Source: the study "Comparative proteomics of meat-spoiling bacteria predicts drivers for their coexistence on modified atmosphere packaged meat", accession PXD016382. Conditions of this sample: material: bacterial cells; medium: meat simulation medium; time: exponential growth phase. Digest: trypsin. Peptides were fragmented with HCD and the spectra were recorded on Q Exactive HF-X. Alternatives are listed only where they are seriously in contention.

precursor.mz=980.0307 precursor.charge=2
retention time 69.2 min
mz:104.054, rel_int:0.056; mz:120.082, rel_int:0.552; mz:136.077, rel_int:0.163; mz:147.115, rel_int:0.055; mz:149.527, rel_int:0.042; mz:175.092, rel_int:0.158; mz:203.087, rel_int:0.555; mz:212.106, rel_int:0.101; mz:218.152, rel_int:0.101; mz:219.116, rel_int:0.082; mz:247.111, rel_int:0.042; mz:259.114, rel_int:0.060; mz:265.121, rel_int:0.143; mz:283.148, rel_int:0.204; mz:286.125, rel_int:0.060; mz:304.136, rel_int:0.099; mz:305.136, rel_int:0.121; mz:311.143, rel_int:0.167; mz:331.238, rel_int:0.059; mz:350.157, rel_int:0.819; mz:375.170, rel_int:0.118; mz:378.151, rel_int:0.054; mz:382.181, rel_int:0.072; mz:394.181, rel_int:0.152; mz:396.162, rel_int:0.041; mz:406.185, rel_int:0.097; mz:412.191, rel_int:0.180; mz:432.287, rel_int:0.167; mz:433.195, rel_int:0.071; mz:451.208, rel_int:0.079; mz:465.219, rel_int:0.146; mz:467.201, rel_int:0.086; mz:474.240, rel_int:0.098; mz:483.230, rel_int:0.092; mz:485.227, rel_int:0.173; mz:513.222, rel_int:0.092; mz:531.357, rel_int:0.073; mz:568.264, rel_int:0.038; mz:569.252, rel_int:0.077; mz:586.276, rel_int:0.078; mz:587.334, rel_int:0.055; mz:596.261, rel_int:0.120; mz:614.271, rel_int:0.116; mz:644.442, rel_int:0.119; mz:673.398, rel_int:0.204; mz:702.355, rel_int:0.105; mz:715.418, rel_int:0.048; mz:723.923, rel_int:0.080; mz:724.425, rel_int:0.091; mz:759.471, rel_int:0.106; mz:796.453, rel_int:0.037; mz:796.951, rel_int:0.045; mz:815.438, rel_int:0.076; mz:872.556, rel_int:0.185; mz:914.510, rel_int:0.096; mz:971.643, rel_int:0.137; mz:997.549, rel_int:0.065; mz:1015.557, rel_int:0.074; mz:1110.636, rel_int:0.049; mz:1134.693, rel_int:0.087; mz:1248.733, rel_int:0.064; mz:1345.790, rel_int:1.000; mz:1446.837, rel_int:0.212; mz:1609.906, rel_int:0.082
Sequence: MAFYTPNYVLDLVTLAK [99%]
Share of listed intensity explained: 82%
Bonds covered: 15 of 16
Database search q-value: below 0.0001
Protein's organism: Leuconostoc gelidum
Measured neutral mass: 1958.047 Da
Stretches of unproven order: Y8-V9
Identified fragments:
m/z 147.115: y1
m/z 218.152: y2
m/z 331.238: y3
m/z 432.287: y4
m/z 531.357: y5
m/z 644.442: y6
m/z 759.471: y7
m/z 872.556: y8
m/z 1134.693: y10
m/z 1248.733: y11
m/z 1345.790: y12
m/z 673.398: y12 2+
m/z 1446.837: y13
m/z 723.923: y13 2+
m/z 1609.906: y14
m/z 914.510: y16 2+
m/z 203.087: b2
m/z 350.157: b3
m/z 513.222: b4
m/z 614.271: b5
m/z 796.453: y14-H2O 2+
m/z 596.261: b5-H2O
m/z 175.092: a2
m/z 485.227: a4
m/z 586.276: a5
m/z 212.106: internal-PN
m/z 219.116: internal-AF
m/z 247.111: internal-YT-H2O
m/z 265.121: internal-YT
m/z 283.148: internal-FY-CO
m/z 311.143: internal-FY
m/z 375.170: internal-PNY
m/z 382.181: internal-AFY
m/z 394.181: internal-FYT-H2O
m/z 412.191: internal-FYT
m/z 474.240: internal-PNYV
m/z 483.230: internal-AFYT
m/z 702.355: internal-PNYVLD
m/z 104.054: imm. M
m/z 120.082: imm. F
m/z 136.077: imm. Y
m/z 724.425: y13 2+ iso1
m/z 796.951: y14-H2O 2+ iso1